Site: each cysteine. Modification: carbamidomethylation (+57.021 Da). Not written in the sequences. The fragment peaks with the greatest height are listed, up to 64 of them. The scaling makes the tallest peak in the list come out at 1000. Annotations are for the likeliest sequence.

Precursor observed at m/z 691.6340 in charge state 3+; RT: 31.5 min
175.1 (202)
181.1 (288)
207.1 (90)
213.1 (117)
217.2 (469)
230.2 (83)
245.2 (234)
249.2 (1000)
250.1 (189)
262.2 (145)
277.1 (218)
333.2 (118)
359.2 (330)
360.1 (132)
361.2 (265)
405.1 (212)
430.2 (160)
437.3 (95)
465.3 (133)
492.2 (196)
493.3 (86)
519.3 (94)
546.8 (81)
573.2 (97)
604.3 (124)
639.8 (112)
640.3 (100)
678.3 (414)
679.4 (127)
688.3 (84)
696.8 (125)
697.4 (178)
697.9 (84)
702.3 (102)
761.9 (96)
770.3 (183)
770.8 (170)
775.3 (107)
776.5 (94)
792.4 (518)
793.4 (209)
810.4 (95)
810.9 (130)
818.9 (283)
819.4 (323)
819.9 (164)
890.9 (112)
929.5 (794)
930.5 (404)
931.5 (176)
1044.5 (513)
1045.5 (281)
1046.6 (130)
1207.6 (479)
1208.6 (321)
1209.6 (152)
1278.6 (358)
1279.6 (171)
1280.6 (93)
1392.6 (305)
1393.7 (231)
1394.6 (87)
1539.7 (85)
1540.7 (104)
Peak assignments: y1 at 175.1 | y2²⁺ at 181.1 | a2 at 249.2 | b2 at 277.1 | y2 at 361.2 | b3 at 437.3 | y6²⁺ or y10³⁺ at 465.3 | y3 at 492.2 | y3 isotope at 493.3 | b9²⁺ at 573.2 | y8²⁺ at 604.3 | y9²⁺ at 639.8 | y4 at 678.3 | y4 isotope at 679.4 | y10²⁺ at 696.8 | y11²⁺ at 770.3 | y5-NH3 at 775.3 | y5 at 792.4 | y5 isotope at 793.4 | y12²⁺ at 818.9 | y6 at 929.5 | y6 isotope at 930.5 | y7 at 1044.5 | y7 isotope at 1045.5 | y8 at 1207.6 | y8 isotope at 1208.6 | y9 at 1278.6 | y9 isotope at 1279.6 | y10 at 1392.6 | y10 isotope at 1393.7 | y11 at 1539.7
Match: LYCPFNAYDHNWMWR (0.99)
Modifications: only the fixed ones
Monoisotopic mass: 2071.8822 Da
Precursor error: -1.0 ppm
Share of listed intensity explained: 64%
Bond coverage: 13 of 14
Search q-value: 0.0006
Protein's organism: Chlamydomonas reinhardtii
Observed mass: 2071.880 Da
Order not shown by the fragments: L1-Y2

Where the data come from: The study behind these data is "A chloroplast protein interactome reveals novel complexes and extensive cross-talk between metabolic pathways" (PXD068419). Material from Chlamydomonas reinhardtii was analysed. Experimental condition: material: cells; genotype: expressing Venus-3xFLAG-tagged chloroplast protein; treatment: anti-FLAG affinity purification; medium: TP medium, air bubbling, 150 umol photons m-2 s-1 light; extract: FLAG pull-down eluate, in-gel tryptic digest. Proteins were proteolysed with trypsin. Acquisition was done on Orbitrap Fusion Lumos. Expect fragment mass errors of up to 0.5 m/z.